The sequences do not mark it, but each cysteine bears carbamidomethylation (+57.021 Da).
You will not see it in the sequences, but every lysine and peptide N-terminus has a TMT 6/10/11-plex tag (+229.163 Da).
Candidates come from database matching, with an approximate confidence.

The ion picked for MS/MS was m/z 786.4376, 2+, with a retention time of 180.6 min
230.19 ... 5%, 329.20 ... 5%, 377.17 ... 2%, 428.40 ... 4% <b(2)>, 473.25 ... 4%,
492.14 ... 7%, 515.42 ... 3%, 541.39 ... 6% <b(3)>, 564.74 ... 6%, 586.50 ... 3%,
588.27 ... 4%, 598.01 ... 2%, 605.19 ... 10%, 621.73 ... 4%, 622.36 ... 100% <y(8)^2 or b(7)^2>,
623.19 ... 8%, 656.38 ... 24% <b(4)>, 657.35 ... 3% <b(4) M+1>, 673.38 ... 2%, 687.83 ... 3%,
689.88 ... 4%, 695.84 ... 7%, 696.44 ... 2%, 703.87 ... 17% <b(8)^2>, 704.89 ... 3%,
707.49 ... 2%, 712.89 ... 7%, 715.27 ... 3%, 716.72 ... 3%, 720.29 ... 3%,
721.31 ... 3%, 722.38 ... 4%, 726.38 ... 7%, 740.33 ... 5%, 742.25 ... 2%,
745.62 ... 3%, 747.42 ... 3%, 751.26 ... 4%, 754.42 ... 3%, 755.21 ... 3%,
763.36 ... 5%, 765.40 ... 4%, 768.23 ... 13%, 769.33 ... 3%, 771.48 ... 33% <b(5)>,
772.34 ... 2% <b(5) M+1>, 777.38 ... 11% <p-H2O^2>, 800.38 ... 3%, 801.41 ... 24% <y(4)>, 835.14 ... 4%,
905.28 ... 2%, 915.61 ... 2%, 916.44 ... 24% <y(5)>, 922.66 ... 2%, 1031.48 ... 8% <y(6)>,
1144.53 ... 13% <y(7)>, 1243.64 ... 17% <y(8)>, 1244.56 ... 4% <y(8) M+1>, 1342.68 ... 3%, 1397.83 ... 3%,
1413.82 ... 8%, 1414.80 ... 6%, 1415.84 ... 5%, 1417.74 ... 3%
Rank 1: VVLDDKDYF
Match confidence: near certain, 99%
Modified residues: only the fixed ones
Cleavages seen: 6 of 8
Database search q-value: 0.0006
Precursor neutral mass: 1570.861 Da
Termini: one end was not made by the enzyme
Residues the ladder does not order: K6-Y8

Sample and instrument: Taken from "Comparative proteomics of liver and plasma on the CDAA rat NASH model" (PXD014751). The specimen is from Rattus norvegicus. The protease used was trypsin. The spectra come from Orbitrap Fusion Lumos, and fragmentation was by CID. Fragment tolerance: 0.5 m/z.